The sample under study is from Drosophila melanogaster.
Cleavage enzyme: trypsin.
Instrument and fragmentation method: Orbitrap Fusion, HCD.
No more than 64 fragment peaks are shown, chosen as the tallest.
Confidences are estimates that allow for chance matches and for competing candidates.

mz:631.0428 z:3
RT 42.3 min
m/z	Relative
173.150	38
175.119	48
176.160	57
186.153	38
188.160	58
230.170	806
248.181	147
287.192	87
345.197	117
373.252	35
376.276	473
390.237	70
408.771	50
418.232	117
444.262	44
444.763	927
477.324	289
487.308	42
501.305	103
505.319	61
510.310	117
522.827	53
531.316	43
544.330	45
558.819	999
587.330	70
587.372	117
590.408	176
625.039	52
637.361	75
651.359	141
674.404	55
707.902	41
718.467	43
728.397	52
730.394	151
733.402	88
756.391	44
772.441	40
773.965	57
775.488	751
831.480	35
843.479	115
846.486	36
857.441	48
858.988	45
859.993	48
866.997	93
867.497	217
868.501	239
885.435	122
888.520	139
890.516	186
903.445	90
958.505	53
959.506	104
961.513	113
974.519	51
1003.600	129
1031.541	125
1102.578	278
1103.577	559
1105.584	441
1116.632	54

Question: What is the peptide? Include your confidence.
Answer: [TMT6plex]-DK[TMT6plex]ADLDGQLTK[TMT6plex], very high

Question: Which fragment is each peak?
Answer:
m/z 376.276: y1
m/z 477.324: y2
m/z 590.408: y3
m/z 718.467: y4
m/z 775.488: y5
m/z 890.516: y6
m/z 1003.600: y7
m/z 773.965: y10(2+)
m/z 345.197: b1
m/z 888.520: b4
m/z 444.763: b4(2+)
m/z 501.305: b5(2+)
m/z 1116.632: b6
m/z 558.819: b6(2+)
m/z 587.330: b7(2+)
m/z 651.359: b8(2+)
m/z 707.902: b9(2+)
m/z 287.192: y3-NH3(2+)
m/z 625.039: precursor-H2O(3+)
m/z 544.330: int K[TMT6plex]AD
m/z 230.170: whole tag